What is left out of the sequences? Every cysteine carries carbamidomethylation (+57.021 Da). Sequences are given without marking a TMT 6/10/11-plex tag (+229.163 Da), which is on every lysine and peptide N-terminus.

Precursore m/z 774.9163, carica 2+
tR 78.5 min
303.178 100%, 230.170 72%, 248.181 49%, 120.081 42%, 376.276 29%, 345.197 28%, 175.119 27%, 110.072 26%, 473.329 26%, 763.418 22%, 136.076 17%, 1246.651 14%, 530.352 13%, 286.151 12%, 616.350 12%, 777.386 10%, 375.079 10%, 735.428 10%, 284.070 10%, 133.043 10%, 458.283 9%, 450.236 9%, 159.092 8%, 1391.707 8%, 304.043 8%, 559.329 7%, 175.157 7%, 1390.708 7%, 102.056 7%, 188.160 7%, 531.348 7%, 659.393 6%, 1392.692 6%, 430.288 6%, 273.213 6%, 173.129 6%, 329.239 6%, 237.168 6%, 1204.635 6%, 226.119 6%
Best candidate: DLTGFPASLN[Deamidated]QR (confident, 99%)
Chemical formula: C65[13C]4H110N17[15N]O22
Calculated monoisotopic mass: 1547.8147 Da
Explained intensity: 54%
Bond coverage: 7 of 11
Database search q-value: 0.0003
Taxon: Felis catus
Precursor neutral mass: 1547.818 Da
Residues whose order the peaks leave open: P6-N10
Peaks accounted for: y2 at 303.178; whole tag at 230.170; imm(F) at 120.081; b1 at 345.197; y1 at 175.119; b5 at 763.418; b10 at 1246.651; y2-NH3 at 286.151; b4 at 616.350; a5 at 735.428; b2 at 458.283; b3 at 559.329; a2 at 430.288; y11 at 1204.635

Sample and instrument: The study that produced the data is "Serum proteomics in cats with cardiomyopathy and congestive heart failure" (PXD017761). The sample under study is from Felis catus. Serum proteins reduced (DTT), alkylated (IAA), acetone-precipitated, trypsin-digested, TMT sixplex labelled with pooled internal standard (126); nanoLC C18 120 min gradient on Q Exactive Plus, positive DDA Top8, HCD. Sample details: material: serum. Protease: trypsin.